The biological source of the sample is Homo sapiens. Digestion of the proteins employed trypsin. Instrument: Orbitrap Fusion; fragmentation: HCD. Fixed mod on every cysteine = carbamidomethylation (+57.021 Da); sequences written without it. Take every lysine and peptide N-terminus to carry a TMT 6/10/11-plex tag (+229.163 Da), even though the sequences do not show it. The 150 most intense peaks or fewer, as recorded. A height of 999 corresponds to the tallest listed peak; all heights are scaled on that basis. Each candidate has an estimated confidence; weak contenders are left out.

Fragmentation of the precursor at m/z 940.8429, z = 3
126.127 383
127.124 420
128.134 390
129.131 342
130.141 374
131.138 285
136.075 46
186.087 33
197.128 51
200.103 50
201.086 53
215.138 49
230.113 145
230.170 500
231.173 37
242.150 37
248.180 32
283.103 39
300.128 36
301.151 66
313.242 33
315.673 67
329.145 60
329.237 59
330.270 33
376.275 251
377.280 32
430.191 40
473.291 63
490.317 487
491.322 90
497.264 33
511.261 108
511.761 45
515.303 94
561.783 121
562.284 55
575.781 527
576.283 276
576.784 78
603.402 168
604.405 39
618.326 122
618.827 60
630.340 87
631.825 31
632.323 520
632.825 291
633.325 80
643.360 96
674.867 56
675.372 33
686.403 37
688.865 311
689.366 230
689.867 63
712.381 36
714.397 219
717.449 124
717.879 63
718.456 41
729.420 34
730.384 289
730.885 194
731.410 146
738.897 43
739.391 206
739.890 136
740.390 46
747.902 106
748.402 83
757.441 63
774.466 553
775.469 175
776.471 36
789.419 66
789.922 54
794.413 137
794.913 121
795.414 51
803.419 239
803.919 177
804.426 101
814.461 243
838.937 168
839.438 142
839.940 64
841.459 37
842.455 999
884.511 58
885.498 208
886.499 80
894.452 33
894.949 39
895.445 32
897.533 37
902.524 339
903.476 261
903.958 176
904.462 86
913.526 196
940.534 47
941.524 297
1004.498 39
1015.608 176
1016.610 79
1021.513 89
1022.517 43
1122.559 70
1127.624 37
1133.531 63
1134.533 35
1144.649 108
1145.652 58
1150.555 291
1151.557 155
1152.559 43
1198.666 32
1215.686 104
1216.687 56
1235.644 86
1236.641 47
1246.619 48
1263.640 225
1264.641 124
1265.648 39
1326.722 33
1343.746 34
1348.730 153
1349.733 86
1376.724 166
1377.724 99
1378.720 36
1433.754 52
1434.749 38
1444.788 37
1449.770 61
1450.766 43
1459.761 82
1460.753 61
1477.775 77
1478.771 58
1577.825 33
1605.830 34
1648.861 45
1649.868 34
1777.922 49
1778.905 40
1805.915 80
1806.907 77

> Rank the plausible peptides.
1. ERDVYEELLTQAEIQGNINK (fairly high, 95%)

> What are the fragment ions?
376.275: y1, 490.317: y2, 603.402: y3, 717.449: y4, 774.466: y5, 902.524: y6, 1015.608: y7, 1144.649: y8, 1215.686: y9, 1343.746: y10, 1444.788: y11, 630.340: b3, 315.673: b3(2+), 1021.513: b6, 511.261: b6(2+), 1150.555: b7, 575.781: b7(2+), 1263.640: b8, 632.323: b8(2+), 1376.724: b9, 688.865: b9(2+), 1477.775: b10, 739.391: b10(2+), 1605.830: b11, 803.419: b11(2+), 838.937: b12(2+), 1805.915: b13, 473.291: y2-NH3, 757.441: y5-NH3, 885.498: y6-NH3, 1127.624: y8-NH3, 1198.666: y9-NH3, 1326.722: y10-NH3, 712.381: b4-NH3, 1133.531: b7-NH3, 1246.619: b8-NH3, 1459.761: b10-H2O, 730.384: b10-H2O(2+), 794.413: b11-H2O(2+), 894.452: b13-H2O(2+), 1122.559: a7, 1235.644: a8, 1348.730: a9, 1449.770: a10, 1577.825: a11, 1777.922: a13, 186.087: int QG, 197.128: int LT-H2O, 200.103: int QA, 201.086: int AE, 215.138: int LT, 230.113: int TQ, 242.150: int IQ, 300.128: int QGN, 301.151: int TQA, 329.145: int QAE, 430.191: int TQAE, 136.075: Y immonium, 230.170: intact tag, 126.127: reporter, 127.124: reporter, 128.134: reporter, 129.131: reporter, 130.141: reporter, 131.138: reporter, 231.173: intact tag iso1, 377.280: y1 iso1, 491.322: y2 iso1, 511.761: b6(2+) iso1, 576.283: b7(2+) iso1, 576.784: b7(2+) iso2, 604.405: y3 iso1, 632.825: b8(2+) iso1, 633.325: b8(2+) iso2, 689.366: b9(2+) iso1, 689.867: b9(2+) iso2, 718.456: y4 iso1, 730.885: b10-H2O(2+) iso1, 739.890: b10(2+) iso1, 740.390: b10(2+) iso2, 775.469: y5 iso1, 776.471: y5 iso2, 794.913: b11-H2O(2+) iso1, 795.414: b11-H2O(2+) iso2, 803.919: b11(2+) iso1, 804.426: b11(2+) iso2, 839.438: b12(2+) iso1, 839.940: b12(2+) iso2, 886.499: y6-NH3 iso1, 894.949: b13-H2O(2+) iso1, 895.445: b13-H2O(2+) iso2, 1016.610: y7 iso1, 1022.517: b6 iso1, 1134.533: b7-NH3 iso1, 1145.652: y8 iso1, 1151.557: b7 iso1, 1152.559: b7 iso2, 1216.687: y9 iso1, 1236.641: a8 iso1, 1264.641: b8 iso1, 1265.648: b8 iso2, 1349.733: a9 iso1, 1377.724: b9 iso1, 1378.720: b9 iso2, 1450.766: a10 iso1, 1460.753: b10-H2O iso1, 1478.771: b10 iso1, 1806.907: b13 iso1

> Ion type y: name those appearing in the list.
y1, y2, y3, y4, y5, y6, y7, y8, y9, y10 and y11.